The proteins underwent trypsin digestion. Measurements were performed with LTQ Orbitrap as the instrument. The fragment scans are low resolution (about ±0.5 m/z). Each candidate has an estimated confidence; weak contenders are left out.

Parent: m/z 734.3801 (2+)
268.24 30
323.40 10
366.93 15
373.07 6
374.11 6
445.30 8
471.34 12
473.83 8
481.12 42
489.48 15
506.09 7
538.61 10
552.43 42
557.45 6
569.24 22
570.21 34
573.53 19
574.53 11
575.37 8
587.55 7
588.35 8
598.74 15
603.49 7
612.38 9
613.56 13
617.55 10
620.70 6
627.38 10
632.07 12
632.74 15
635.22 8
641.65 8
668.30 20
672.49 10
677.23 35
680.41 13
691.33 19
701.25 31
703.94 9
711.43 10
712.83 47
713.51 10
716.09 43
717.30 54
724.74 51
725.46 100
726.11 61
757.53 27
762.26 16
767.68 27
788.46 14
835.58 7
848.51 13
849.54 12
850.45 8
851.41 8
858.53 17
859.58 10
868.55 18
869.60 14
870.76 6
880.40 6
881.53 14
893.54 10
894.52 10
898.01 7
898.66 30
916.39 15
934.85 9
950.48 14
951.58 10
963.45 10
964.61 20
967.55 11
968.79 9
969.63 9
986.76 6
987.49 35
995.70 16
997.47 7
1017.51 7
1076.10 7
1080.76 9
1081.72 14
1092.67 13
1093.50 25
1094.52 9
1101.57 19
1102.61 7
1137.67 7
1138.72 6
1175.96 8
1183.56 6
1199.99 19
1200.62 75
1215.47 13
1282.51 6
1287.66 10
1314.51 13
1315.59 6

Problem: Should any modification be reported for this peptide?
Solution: Yes. Present: a heavy SILAC label on R13.

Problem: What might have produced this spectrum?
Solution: DIELVMSQANVSR(+6.02), 99%

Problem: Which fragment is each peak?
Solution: 268.24 (y2), 481.12 (y4), 552.43 (y5), 680.41 (y6), 997.47 (y9), 677.23 (y12^2), 471.34 (b4), 570.21 (b5), 701.25 (b6), 788.46 (b7), 916.39 (b8), 987.49 (b9), 1101.57 (b10), 1200.62 (b11), 1287.66 (b12), 880.40 (y8-H2O), 1092.67 (y10-H2O), 969.63 (b9-H2O), 1183.56 (b11-NH3), 898.66 (y8 or b8-H2O), 725.46 (precursor-H2O^2), 1102.61 (b10+i)

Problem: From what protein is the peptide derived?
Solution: Nascent polypeptide-associated complex subunit alpha (Naca, Q60817), residues 180 to 192.

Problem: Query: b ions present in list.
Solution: b4, b5, b6, b7, b8, b9, b10, b11 and b12.